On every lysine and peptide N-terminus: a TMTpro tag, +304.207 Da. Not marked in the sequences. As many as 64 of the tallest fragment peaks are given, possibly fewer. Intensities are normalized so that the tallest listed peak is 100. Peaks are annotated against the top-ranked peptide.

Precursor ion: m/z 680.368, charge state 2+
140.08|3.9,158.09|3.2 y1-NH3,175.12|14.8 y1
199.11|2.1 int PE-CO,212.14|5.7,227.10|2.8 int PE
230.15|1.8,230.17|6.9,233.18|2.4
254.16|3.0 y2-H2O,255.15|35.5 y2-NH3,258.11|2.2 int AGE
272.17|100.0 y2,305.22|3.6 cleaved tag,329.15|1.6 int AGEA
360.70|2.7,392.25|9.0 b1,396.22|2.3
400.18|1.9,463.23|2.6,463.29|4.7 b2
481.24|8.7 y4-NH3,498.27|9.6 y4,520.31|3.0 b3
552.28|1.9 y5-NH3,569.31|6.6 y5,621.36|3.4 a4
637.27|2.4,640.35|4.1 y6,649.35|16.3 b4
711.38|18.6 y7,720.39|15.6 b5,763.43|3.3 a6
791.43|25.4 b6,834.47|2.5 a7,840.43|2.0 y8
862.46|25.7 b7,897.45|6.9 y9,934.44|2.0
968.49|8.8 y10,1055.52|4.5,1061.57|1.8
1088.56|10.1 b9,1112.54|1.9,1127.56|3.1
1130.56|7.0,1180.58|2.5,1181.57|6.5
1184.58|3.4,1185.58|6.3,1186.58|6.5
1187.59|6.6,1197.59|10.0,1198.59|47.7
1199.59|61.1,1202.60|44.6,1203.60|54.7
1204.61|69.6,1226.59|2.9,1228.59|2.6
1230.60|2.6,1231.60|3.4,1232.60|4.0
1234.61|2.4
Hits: {"SAGEAAAPEPR": "99%"}
Formula: C51[13C]7H95N15[15N]2O20
Theoretical neutral mass: 1358.7115 Da
Matched intensity: 48%
Bond coverage: 9 of 10
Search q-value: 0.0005
From protein: Wolframin (Wfs1, P56695)
Protein's organism: Mus musculus

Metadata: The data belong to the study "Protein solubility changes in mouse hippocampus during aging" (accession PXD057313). The sample is from Mus musculus. Experimental condition: run type: fraction series; material: hippocampus; fraction: 15. Cleavage enzyme: trypsin. Run on Orbitrap Exploris 480, fragmented with HCD.